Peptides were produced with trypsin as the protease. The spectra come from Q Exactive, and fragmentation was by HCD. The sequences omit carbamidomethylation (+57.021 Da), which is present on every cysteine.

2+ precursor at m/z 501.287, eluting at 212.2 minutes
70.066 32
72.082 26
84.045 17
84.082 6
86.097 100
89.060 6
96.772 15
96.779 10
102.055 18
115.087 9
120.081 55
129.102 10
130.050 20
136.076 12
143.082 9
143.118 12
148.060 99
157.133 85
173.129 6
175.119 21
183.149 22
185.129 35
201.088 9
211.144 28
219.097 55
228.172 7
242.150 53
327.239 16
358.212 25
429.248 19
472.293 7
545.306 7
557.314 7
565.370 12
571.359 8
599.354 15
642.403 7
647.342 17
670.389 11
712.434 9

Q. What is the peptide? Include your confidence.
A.
#1 AIGLPLFAAE: 99%

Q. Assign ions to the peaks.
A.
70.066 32 immonium P
72.082 26 none
84.045 17 immonium E-18
84.082 6 none
86.097 100 immonium L/I
89.060 6 none
96.772 15 none
96.779 10 none
102.055 18 immonium E
115.087 9 int AA-28
120.081 55 immonium F
129.102 10 none
130.050 20 y1-18
136.076 12 none
143.082 9 int AA
143.118 12 none
148.060 99 y1
157.133 85 a2
173.129 6 none
175.119 21 none
183.149 22 int LP-28
185.129 35 b2
201.088 9 y2-18
211.144 28 int LP
219.097 55 y2
228.172 7 none
242.150 53 b3
327.239 16 none
358.212 25 int PLF
429.248 19 int PLFA
472.293 7 none
545.306 7 none
557.314 7 none
565.370 12 b6
571.359 8 none
599.354 15 none
642.403 7 none
647.342 17 y6
670.389 11 none
712.434 9 b7

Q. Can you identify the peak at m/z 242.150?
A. The peak at m/z 242.150 belongs to b3, i.e. the first 3 residues (AIG), charge 1+.